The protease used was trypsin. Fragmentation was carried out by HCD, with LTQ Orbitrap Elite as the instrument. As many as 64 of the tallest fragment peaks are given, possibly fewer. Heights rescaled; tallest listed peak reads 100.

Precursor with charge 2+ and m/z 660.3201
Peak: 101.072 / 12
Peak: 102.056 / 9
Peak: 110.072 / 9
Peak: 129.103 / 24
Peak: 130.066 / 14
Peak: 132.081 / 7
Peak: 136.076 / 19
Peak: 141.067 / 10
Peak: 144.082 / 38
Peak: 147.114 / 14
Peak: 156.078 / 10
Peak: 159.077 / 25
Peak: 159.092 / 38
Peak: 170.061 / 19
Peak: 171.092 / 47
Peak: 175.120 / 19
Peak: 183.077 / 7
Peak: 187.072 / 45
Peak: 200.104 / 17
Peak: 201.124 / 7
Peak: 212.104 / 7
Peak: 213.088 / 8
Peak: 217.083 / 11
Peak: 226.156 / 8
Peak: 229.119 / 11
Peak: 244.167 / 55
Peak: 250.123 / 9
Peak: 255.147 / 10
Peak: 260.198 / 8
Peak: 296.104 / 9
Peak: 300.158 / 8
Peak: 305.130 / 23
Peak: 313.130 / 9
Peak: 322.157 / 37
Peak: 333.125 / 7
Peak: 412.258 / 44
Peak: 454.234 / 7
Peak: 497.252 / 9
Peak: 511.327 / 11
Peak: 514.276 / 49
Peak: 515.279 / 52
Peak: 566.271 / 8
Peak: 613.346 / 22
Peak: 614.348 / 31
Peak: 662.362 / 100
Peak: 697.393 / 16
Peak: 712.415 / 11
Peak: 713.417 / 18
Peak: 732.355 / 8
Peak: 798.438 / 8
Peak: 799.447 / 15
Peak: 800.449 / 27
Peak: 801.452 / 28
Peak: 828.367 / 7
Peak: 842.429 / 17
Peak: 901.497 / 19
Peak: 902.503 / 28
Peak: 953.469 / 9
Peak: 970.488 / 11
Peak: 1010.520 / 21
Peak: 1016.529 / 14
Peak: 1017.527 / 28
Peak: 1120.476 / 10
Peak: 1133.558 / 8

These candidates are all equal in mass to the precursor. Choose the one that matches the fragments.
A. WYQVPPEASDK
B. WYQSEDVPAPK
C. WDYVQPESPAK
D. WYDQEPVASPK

B. Matched b and y ions stand at 4 for A, 7 for B, 2 for C and 4 for D.

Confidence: almost certain, 99%
Fragment assignments:
m/z 147.114: y1
m/z 244.167: y2
m/z 412.258: y4
m/z 511.327: y5
m/z 842.429: y8
m/z 970.488: y9
m/z 1133.558: y10
m/z 129.103: y1-H2O
m/z 226.156: y2-H2O
m/z 953.469: y9-NH3
m/z 322.157: a2
m/z 101.072: imm(Q)
m/z 102.056: imm(E)
m/z 136.076: imm(Y)
m/z 159.092: imm(W)